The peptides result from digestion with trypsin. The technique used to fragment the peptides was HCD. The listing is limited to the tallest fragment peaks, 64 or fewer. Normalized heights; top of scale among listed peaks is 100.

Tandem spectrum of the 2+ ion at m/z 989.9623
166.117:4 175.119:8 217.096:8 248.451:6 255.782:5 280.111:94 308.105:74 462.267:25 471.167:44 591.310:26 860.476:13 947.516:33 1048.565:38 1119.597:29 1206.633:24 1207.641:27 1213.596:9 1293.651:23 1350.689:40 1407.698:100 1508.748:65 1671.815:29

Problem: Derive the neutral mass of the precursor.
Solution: It comes to 1977.910 Da, via (m/z − 1.00728) × 2.

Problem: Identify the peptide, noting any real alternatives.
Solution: C(cam)FYTGGSSATSGLVETVSR [99%]

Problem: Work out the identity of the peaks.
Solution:
- 1407.70: y15
- 280.11: a2
- 308.11: b2
- 1508.75: y16
- 471.17: b3
- 1350.69: y14
- 1048.57: y10
- 947.52: y9
- 1119.60: y11
- 1671.82: y17
- 1207.64: y12 isotope
- 591.31: y5
- 462.27: y4
- 1206.63: y12
- 1293.65: y13
- 860.48: y8
- 175.12: y1

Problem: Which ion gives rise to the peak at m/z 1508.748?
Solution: At m/z 1508.748 the ion is y16, which denotes the last 16 residues (TGGSSATSGLVETVSR), charge 1+.

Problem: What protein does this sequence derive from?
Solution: Fimbrial assembly protein (B9G79_14200, A0A1Z3NB14, Bdellovibrio bacteriovorus), residues 284 to 302.